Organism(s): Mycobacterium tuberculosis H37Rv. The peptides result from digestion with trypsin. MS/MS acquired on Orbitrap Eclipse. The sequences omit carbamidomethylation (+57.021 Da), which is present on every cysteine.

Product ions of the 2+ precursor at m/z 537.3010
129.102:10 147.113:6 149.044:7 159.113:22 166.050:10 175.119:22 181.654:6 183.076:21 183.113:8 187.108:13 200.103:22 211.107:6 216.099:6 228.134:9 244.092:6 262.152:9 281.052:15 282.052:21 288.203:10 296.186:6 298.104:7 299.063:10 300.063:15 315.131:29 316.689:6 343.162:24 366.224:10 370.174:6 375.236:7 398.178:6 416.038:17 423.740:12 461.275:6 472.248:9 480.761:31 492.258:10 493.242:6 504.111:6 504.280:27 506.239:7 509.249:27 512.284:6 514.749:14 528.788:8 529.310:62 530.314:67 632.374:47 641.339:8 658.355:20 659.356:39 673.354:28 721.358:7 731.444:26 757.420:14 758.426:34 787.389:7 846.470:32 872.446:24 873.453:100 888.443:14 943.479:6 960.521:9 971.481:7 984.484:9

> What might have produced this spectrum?
LNDVKEISR
How sure: 99%

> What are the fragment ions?
175.119 -> y1 | 262.152 -> y2 | 375.236 -> y3 | 504.280 -> y4 | 632.374 -> y5 | 316.689 -> y5(2+) | 731.444 -> y6 | 366.224 -> y6(2+) | 846.470 -> y7 | 423.740 -> y7(2+) | 960.521 -> y8 | 480.761 -> y8(2+) | 228.134 -> b2 | 343.162 -> b3 | 943.479 -> y8-17 | 472.248 -> y8-17(2+) | 211.107 -> b2-17 | 528.788 -> precursor-17(2+)
Likely also present: AQDVEPSAVR [z=2] - 200.103 -> b2 | 315.131 -> b3 | 529.310 -> y5 | 658.355 -> y6 | 757.420 -> y7 | 872.446 -> y8